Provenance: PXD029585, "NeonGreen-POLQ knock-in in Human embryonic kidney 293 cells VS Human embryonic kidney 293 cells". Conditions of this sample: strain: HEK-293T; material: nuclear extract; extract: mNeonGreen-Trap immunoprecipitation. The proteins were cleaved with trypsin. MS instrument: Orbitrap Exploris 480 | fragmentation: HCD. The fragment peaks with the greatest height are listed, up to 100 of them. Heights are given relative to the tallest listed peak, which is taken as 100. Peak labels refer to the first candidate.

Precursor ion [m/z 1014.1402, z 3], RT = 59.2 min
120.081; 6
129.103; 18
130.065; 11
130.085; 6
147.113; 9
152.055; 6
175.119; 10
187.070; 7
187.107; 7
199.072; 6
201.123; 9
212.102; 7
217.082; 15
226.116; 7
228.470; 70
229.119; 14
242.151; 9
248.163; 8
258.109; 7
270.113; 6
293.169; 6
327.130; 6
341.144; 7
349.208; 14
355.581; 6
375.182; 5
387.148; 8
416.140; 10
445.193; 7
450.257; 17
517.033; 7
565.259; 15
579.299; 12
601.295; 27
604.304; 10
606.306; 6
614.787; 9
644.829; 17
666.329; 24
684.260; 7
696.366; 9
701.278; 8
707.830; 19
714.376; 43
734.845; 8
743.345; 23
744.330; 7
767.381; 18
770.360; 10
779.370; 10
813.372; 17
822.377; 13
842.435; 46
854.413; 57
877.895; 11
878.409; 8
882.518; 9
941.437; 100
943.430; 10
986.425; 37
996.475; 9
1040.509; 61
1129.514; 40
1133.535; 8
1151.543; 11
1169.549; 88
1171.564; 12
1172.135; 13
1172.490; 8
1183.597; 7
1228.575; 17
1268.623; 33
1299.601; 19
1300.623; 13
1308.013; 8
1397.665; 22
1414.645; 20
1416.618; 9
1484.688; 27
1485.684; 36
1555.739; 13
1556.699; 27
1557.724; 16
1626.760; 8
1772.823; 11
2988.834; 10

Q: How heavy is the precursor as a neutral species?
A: Neutral mass: 3039.399 Da; formula: (m/z − 1.00728) × 3.

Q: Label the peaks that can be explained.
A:
129.103: y1-H2O
130.085: y1-NH3
147.113: y1
187.070: int(AD)
187.107: int(VS)
199.072: int(TD-H2O)
201.123: int(EV-CO)
217.082: int(TD)
229.119: int(EV)
242.151: int(IQ)
248.163: y2
258.109: int(ADA)
349.208: y3
375.182: y7-H2O^2
387.148: int(GDDV)
416.140: int(QGDD)
445.193: int(SEVE)
450.257: y4
565.259: b10^2
579.299: y5
601.295: b5
614.787: b11^2
666.329: y6
696.366: b6-H2O
707.830: b13^2
714.376: b6
734.845: b14-NH3^2
743.345: b14^2
767.381: y7
770.360: b15-NH3^2
813.372: b16-H2O^2
822.377: b16^2
842.435: b7
854.413: y8
877.895: b17-H2O^2
941.437: y9
996.475: b9-H2O
1040.509: y10
1129.514: b10
1151.543: y11-H2O
1169.549: y11
1228.575: b11
1268.623: y12
1299.601: b12
1397.665: y13
1414.645: b13
1484.688: y14
1485.684: b14
1555.739: y15
1556.699: b15
1626.760: y16
1772.823: b17

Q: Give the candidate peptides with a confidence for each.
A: ERTDVIQGDDVADAASEVEVSSTSETTTK (0.99)

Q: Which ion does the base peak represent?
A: mz=941.437; ion=y9; description=the last 9 residues (SSTSETTTK), charge 1+

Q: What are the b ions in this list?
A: b5, b6, b7, b10, b11, b12, b13, b14, b15, b16 and b17.